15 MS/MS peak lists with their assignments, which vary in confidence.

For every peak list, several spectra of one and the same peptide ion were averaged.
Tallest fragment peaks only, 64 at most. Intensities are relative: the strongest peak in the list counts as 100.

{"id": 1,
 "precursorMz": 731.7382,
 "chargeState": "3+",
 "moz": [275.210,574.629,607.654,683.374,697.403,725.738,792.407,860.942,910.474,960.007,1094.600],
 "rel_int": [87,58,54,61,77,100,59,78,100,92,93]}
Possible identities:
#1 RNLAELPASAAHSHQHVVKK: 90%
PTMs: none
Theoretical neutral mass: 2192.1927 Da
Matched intensity: 80%
Cleavages seen: 6 of 19
From protein: Zinc chaperone YeiR (yeiR, P33030)
Organism: Escherichia coli
Residues whose order the peaks leave open: R1-L6, P7-A11, H12-Q15
Fragment matches:
275.210: y2 +KK
697.403: b6
1094.600: b11
792.407: b15^2+
860.942: b16^2+ +H
910.474: b17^2+ +V
960.007: b18^2+ +V
725.738: precursor-18^3+

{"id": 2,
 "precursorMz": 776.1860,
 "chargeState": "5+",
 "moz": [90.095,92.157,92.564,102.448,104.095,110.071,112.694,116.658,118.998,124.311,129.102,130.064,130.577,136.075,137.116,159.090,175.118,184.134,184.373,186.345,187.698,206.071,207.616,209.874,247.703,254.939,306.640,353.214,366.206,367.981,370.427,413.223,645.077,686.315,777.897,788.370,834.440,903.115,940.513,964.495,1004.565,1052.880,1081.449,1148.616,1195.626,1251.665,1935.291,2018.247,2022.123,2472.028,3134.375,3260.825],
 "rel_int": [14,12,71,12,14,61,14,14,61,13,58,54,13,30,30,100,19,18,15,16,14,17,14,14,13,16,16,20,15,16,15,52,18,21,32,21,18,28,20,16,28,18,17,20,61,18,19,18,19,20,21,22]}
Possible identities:
#1 RLPELMSLLRDDDILILTADHGCDPTWTGTDHTR: 60%
Fragment matches:
175.118: y1 +R
413.223: y3 +HT
686.315: y6 +GTD
940.513: b8
777.897: b13^2+
834.440: b14^2+ +I
306.640: y5-17^2+
110.071: H immonium
159.090: W immonium

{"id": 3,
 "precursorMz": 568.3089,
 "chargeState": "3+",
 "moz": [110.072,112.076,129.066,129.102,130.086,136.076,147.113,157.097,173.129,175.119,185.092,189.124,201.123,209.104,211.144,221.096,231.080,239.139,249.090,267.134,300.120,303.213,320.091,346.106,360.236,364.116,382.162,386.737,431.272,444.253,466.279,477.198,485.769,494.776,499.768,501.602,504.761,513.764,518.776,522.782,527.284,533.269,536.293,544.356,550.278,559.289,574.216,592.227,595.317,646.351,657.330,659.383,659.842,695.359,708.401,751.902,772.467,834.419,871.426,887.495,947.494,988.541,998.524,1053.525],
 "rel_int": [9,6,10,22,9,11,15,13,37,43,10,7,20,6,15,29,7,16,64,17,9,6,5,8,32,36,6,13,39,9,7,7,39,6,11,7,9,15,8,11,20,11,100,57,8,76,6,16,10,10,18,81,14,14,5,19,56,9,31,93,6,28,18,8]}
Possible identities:
#1 SLLAHKDETLEYKR: 99%
PTMs: none
Theoretical neutral mass: 1701.9050 Da
Matched intensity: 15%
Cleavages seen: 9 of 13
Residues whose order the peaks leave open: S1-L2, H5-K6, D7-T9
Fragment matches:
175.119: y1 +R
303.213: y2 +K
466.279: y3 +Y
595.317: y4 +E
708.401: y5 +L
1053.525: y8 +DET
659.842: y10^2+ +HK
695.359: y11^2+ +A
751.902: y12^2+ +L
501.602: y12^3+
201.123: b2 +SL
173.129: a2
110.072: H immonium
136.076: Y immonium

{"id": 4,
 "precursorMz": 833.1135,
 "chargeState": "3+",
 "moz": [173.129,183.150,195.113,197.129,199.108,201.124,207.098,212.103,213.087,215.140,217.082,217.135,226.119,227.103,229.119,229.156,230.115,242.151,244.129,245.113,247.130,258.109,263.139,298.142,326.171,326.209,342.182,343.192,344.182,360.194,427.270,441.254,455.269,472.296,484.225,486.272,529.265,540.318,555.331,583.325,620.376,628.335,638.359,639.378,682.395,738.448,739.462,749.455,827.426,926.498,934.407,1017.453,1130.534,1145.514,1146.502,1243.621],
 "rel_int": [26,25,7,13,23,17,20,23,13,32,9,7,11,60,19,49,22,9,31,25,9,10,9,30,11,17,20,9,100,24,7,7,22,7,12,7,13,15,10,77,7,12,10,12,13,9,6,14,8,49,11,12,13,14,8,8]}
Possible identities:
#1 SLQEAVMEEIIKPILPAEWLTS: 90%
PTMs: none
Theoretical neutral mass: 2496.3186 Da
Matched intensity: 17%
Cleavages seen: 7 of 21
From protein: S-adenosylmethionine synthase (metK, P0A817)
Organism: Escherichia coli
Residues whose order the peaks leave open: S1-L2, Q3-A5, M7-E9, K12-L20, T21-S22
Fragment matches:
207.098: y2 +TS
201.124: b2 +SL
529.265: b5 +QEA
628.335: b6 +V
1017.453: b9 +MEE
1130.534: b10 +I
1243.621: b11 +I
926.498: y16-18^2+
173.129: a2
827.426: precursor-17^3+

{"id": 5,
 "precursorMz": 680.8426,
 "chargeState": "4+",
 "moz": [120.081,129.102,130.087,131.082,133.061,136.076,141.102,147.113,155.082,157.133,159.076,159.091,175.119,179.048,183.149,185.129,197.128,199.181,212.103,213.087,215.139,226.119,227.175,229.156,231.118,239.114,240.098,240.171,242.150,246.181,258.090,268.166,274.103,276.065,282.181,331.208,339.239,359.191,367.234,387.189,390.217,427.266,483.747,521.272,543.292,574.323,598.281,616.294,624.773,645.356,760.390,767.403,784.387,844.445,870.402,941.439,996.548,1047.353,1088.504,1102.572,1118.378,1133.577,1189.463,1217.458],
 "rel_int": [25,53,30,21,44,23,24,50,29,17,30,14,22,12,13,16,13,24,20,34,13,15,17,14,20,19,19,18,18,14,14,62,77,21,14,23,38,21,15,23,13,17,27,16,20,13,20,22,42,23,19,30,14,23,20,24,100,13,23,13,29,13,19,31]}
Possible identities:
#1 SADIQTPAPAANTSISATQQPAIQQPN: 90%
PTMs: none
Theoretical neutral mass: 2719.3413 Da
Matched intensity: 24%
Cleavages seen: 7 of 26
From protein: Uncharacterized lipoprotein YbaY (ybaY, P77717)
Organism: Escherichia coli
Residues whose order the peaks leave open: S1-A2, Q5-T6, P7-A8, P9-Q20, P21-P26
Fragment matches:
133.061: y1 +N
767.403: y7
159.076: b2 +SA
274.103: b3 +D
387.189: b4 +I
616.294: b6 +QT
784.387: b8 +PA
212.103: y2-18
213.087: y2-17
598.281: b6-18
131.082: a2
359.191: a4
282.181: internal PAI

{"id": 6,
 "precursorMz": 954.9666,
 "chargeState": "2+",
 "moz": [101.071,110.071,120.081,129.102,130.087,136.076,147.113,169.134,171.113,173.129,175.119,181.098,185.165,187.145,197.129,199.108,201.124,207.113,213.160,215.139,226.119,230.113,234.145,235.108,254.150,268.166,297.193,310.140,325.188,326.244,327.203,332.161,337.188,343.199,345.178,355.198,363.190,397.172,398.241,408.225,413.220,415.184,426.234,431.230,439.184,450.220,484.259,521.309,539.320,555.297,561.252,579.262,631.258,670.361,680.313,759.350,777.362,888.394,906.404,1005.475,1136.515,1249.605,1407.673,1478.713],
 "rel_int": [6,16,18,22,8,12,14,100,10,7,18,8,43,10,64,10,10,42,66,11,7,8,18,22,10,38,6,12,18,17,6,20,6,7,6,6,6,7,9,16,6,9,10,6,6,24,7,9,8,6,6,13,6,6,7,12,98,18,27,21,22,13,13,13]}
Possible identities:
#1 SFPVAGTLMVEPTESESK: 99%
PTMs: none
Theoretical neutral mass: 1907.9186 Da
Matched intensity: 72%
Cleavages seen: 15 of 17
From protein: Glycine dehydrogenase (decarboxylating) (gcvP, P33195)
Organism: Escherichia coli
Residues whose order the peaks leave open: S1-F2, G6-T7
Fragment matches:
147.113: y1 +K
234.145: y2 +S
363.190: y3 +E
450.220: y4 +S
579.262: y5 +E
680.313: y6 +T
777.362: y7 +P
906.404: y8 +E
1005.475: y9 +V
1136.515: y10 +M
1249.605: y11 +L
1407.673: y13 +GT
1478.713: y14 +A
235.108: b2 +SF
332.161: b3 +P
431.230: b4 +V
129.102: y1-18
130.087: y1-17
345.178: y3-18
561.252: y5-18
759.350: y7-18
888.394: y8-18
413.220: b4-18
484.259: b5-18
207.113: a2
169.134: internal PV-28
171.113: internal VA
181.098: internal PT-18
187.145: internal TL-28
197.129: internal PV
199.108: internal PT
215.139: internal TL
230.113: internal AGT
268.166: internal PVA
325.188: internal PVAG
343.199: internal AGTL
415.184: internal PTES
426.234: internal PVAGT
539.320: internal PVAGTL
631.258: internal PTESES
120.081: F immonium

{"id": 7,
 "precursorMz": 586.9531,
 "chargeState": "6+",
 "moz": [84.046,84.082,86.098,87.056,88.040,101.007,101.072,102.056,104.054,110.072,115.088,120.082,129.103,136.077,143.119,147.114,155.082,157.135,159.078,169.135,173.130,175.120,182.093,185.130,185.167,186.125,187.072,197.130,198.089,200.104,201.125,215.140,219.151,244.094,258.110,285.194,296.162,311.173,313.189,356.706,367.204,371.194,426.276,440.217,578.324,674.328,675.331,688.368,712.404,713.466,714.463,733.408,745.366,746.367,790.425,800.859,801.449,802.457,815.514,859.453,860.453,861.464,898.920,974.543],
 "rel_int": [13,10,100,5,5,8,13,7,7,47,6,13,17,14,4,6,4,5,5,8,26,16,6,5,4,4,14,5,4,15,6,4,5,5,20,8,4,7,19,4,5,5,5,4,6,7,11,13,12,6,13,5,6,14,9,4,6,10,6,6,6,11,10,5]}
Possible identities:
#1 SIQPAMLRDDEILTHPVFNRYHSETEMMR: 60%
Fragment matches:
175.120: y1 +R
800.859: y12^2+
898.920: y14^2+ +PV
201.125: b2 +SI
311.173: b3-18
173.130: a2
84.046: E-18 immonium
86.098: L/I immonium
87.056: N immonium
88.040: D immonium
101.072: Q immonium
102.056: E immonium
104.054: M immonium
110.072: H immonium
120.082: F immonium
136.077: Y immonium

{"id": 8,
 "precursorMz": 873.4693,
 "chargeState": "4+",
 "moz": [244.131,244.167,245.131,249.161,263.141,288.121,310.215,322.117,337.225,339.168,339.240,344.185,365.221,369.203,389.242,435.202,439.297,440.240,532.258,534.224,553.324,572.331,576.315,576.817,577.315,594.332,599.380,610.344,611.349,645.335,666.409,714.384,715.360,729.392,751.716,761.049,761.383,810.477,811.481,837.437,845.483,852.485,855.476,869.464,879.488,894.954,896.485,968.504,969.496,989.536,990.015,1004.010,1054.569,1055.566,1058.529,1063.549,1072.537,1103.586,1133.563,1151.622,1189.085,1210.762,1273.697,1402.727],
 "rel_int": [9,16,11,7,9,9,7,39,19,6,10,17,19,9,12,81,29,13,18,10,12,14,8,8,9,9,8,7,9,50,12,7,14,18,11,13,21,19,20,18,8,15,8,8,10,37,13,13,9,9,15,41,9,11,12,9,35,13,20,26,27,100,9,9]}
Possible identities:
#1 RLELRGEANGVTVYDDFAHHPTAILATLAALR: 60%
Fragment matches:
1210.762: y12
837.437: b15^2+
894.954: b16^2+ +D
1004.010: b18^2+ +FA
1072.537: b19^2+ +H
715.360: b19^3+
761.049: b20^3+ +H
761.383: b20^3+ M+1

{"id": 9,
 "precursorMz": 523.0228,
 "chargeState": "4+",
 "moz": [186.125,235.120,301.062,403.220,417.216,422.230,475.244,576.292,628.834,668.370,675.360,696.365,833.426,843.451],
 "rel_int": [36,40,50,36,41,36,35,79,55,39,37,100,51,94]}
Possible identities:
#1 RTHMAVHPMGKPAVTHYR: 90%
PTMs: none
Theoretical neutral mass: 2088.0622 Da
Matched intensity: 88%
Cleavages seen: 6 of 17
From protein: Ribosomal large subunit pseudouridine synthase D (rluD, P33643)
Organism: Escherichia coli
Residues whose order the peaks leave open: R1-V6, P8-K11, P12-A13, H16-R18
Fragment matches:
475.244: y3 +HYR
576.292: y4 +T
675.360: y5 +V
843.451: y7 +PA
422.230: y7^2+
628.834: y11^2+
696.365: b6
833.426: b7 +H
417.216: b7^2+
668.370: a6
186.125: internal GK
235.120: internal HP

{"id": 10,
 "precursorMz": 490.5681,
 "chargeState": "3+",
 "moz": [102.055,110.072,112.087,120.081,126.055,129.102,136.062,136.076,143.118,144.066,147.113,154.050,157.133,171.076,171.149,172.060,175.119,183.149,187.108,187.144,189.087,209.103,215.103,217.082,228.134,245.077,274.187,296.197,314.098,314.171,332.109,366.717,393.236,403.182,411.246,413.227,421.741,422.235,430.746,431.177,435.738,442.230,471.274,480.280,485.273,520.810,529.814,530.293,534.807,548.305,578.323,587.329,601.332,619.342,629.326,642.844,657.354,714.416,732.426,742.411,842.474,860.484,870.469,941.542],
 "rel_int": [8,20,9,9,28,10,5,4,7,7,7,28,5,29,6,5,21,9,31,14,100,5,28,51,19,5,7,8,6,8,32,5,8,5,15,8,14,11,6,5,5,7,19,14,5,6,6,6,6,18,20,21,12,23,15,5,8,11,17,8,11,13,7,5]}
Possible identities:
#1 S(ph)EDVVQLAHHVR: 99%
PTMs: phosphorylation on S1
Theoretical neutral mass: 1468.6824 Da
Matched intensity: 31%
Cleavages seen: 10 of 11
From protein: UDP-N-acetylenolpyruvoylglucosamine reductase (murB, P08373)
Organism: Escherichia coli
Residues whose order the peaks leave open: S1-E2
Fragment matches:
175.119: y1 +R
274.187: y2 +V
411.246: y3 +H
548.305: y4 +H
619.342: y5 +A
732.426: y6 +L
366.717: y6^2+
860.484: y7 +Q
430.746: y7^2+
480.280: y8^2+ +V
529.814: y9^2+ +V
587.329: y10^2+ +D
393.236: y3-18
530.293: y4-18
422.235: y7-17^2+
578.323: y10-18^2+
642.844: y11-18^2+
314.098: b3-98
314.171: internal DVV
442.230: internal DVVQ
102.055: E immonium
110.072: H immonium
112.087: R-17 immonium

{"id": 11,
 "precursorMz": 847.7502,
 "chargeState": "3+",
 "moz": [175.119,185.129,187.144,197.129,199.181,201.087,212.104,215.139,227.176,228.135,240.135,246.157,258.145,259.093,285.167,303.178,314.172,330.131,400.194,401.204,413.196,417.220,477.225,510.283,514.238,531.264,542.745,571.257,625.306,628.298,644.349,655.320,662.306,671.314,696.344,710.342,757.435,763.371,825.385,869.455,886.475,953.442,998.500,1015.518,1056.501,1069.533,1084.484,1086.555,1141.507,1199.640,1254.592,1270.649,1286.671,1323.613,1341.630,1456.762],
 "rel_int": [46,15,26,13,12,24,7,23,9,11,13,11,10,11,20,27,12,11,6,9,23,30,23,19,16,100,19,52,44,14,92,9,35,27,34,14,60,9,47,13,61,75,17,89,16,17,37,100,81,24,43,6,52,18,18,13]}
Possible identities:
#1 RGAPQDAEQMGISLAEELLN(deam)NGAR: 65%
#2 RGAPQDAEQMGISLAEELLNN(deam)GAR: 30%
From protein: Porphobilinogen deaminase (hemC, P06983)
Organism: Escherichia coli
Fragment matches (first sequence):
175.119: y1 +R
246.157: y2 +A
303.178: y3 +G
417.220: y4 +N
285.167: b3 +RGA
510.283: b5 +PQ
625.306: b6 +D
696.344: b7 +A
825.385: b8 +E
413.196: b8^2+
953.442: b9 +Q
477.225: b9^2+
1084.484: b10 +M
542.745: b10^2+
1141.507: b11 +G
571.257: b11^2+
1254.592: b12 +I
1341.630: b13 +S
671.314: b13^2+
763.371: b15^2+ +LA
400.194: y4-17
869.455: y8-18
998.500: y9-18
1069.533: y10-18
1323.613: b13-18
662.306: b13-18^2+
1056.501: a10
185.129: internal LA
199.181: internal LL-28
201.087: internal AE
227.176: internal LL
240.135: internal GIS-18
258.145: internal GIS
259.093: internal EE
314.172: internal LAE
330.131: internal AEE
401.204: internal SLAE

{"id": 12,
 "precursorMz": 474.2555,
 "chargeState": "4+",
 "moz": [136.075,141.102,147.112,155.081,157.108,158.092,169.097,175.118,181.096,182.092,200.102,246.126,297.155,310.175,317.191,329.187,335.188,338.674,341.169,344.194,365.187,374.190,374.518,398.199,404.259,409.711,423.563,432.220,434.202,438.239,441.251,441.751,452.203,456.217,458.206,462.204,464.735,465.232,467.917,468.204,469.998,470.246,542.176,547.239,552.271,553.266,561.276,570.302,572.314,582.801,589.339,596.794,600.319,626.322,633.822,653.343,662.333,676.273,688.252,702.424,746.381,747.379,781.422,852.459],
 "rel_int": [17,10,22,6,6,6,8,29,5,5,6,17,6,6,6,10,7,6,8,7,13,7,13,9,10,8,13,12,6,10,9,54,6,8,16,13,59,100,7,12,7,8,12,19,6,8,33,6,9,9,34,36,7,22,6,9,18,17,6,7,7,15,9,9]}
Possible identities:
#1 RPVTGN(deam)N(deam)RSHALNATKR: 90%
PTMs: deamidation on N6 and deamidation on N7
Theoretical neutral mass: 1892.9929 Da
Matched intensity: 29%
Cleavages seen: 6 of 16
From protein: Large ribosomal subunit protein bL28 (rpmB, P0A7M2)
Organism: Escherichia coli
Residues whose order the peaks leave open: R1-N6, N7-H10, N13-A14, T15-K16
Fragment matches:
175.118: y1 +R
404.259: y3 +TK
589.339: y5 +NA
702.424: y6 +L
423.563: y11^3+
626.322: b6
561.276: b10^2+
374.518: b10^3+
596.794: b11^2+ +A
398.199: b11^3+
653.343: b12^2+ +L
157.108: y1-18
158.092: y1-17
572.314: y5-17
552.271: b10-18^2+
469.998: precursor-17^4+
470.246: precursor-17^4+ M+1

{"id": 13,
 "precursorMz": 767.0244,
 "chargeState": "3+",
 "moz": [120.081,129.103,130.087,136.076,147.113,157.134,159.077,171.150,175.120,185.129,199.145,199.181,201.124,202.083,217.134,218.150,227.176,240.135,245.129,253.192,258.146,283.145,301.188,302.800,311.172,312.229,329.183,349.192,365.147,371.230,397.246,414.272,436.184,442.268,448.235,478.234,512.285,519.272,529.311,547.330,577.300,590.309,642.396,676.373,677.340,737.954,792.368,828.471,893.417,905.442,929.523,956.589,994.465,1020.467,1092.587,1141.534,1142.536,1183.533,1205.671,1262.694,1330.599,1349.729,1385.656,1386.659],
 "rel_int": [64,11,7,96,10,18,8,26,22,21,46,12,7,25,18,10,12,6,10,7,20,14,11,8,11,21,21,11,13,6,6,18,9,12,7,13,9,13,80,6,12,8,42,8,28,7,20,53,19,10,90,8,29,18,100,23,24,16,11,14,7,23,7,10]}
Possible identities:
#1 SNYAVTGLYFYDNDVVEMAK: 99%
PTMs: none
Theoretical neutral mass: 2298.0515 Da
Matched intensity: 30%
Cleavages seen: 13 of 19
Residues whose order the peaks leave open: S1-N2, V5-Y9, N13-D14
Fragment matches:
147.113: y1 +K
218.150: y2 +A
349.192: y3 +M
478.234: y4 +E
577.300: y5 +V
676.373: y6 +V
905.442: y8 +ND
1020.467: y9 +D
1183.533: y10 +Y
1330.599: y11 +F
202.083: b2 +SN
365.147: b3 +Y
436.184: b4 +A
129.103: y1-18
130.087: y1-17
201.124: y2-17
240.135: internal VTG-18
258.146: internal VTG
329.183: internal AVTG
371.230: internal VTGL
120.081: F immonium
136.076: Y immonium

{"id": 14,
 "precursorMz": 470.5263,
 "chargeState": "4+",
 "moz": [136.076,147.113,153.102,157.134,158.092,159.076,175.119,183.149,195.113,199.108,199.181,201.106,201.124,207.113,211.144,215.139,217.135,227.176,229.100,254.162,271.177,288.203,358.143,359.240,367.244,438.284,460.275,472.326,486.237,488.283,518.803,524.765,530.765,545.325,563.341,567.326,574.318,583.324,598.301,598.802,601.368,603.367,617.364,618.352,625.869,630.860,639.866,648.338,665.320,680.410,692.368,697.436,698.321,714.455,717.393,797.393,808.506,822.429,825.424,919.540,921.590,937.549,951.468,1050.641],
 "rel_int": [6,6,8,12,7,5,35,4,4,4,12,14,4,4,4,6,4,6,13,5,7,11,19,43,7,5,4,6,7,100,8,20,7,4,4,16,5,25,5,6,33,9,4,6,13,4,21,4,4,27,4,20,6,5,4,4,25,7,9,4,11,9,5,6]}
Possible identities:
#1 RPIAEIKPMELLEALR: 99%
PTMs: none
Theoretical neutral mass: 1878.0761 Da
Matched intensity: 66%
Cleavages seen: 13 of 15
Residues whose order the peaks leave open: R1-P2, P8-M9
Fragment matches:
175.119: y1 +R
288.203: y2 +L
359.240: y3 +A
488.283: y4 +E
601.368: y5 +L
714.455: y6 +L
254.162: b2 +RP
367.244: b3 +I
438.284: b4 +A
567.326: b5 +E
680.410: b6 +I
808.506: b7 +K
518.803: b9^2+ +PM
583.324: b10^2+ +E
639.866: b11^2+ +L
158.092: y1-17
271.177: y2-17
574.318: b10-18^2+
630.860: b11-18^2+
183.149: internal PI-28
199.181: internal LL-28
201.106: internal PM-28
211.144: internal PI
227.176: internal LL
229.100: internal PM
358.143: internal PME
486.237: internal KPME

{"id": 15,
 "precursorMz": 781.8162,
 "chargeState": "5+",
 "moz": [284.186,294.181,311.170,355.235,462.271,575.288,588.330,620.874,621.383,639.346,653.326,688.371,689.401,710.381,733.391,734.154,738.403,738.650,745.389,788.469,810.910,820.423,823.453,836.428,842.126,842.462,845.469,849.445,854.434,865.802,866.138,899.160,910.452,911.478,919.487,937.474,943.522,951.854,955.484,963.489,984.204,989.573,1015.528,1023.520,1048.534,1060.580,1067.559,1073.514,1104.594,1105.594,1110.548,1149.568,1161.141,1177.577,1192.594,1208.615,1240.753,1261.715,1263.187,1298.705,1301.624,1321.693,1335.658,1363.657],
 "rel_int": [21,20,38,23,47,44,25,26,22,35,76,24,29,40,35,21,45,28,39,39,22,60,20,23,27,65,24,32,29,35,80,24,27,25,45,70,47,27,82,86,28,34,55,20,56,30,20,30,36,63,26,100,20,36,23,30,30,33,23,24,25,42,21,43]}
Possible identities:
#1 SLTSHLASGTPGTVAGFSLALDKYGTMPLN(deam)KVVQPAFK: 90%
PTMs: deamidation on N30
Theoretical neutral mass: 3904.0445 Da
Matched intensity: 37%
Cleavages seen: 17 of 37
From protein: Glutathione hydrolase proenzyme (ggt, P18956)
Organism: Escherichia coli
Residues whose order the peaks leave open: S1-L6, S8-G9, G12-T13, L19-D22, K23-M27, P28-K31, V33-Q34, P35-A36, F37-K38
Fragment matches:
294.181: y2 +FK
462.271: y4 +PA
689.401: y6 +VQ
788.469: y7 +V
621.383: y11^2+
911.478: y16^2+
1161.141: y21^2+
823.453: y22^3+ +F
1263.187: y23^2+ +G
842.462: y23^3+
1298.705: y24^2+ +A
866.138: y24^3+
899.160: y25^3+ +V
951.854: y27^3+ +GT
984.204: y28^3+ +P
639.346: b6
710.381: b7 +A
854.434: b9 +SG
955.484: b10 +T
836.428: b18^2+
311.170: b6-18^2+
937.474: b10-18
1192.594: b13-18
919.487: b20-18^2+

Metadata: The sample was obtained from Escherichia coli. Which fragmentation method? HCD.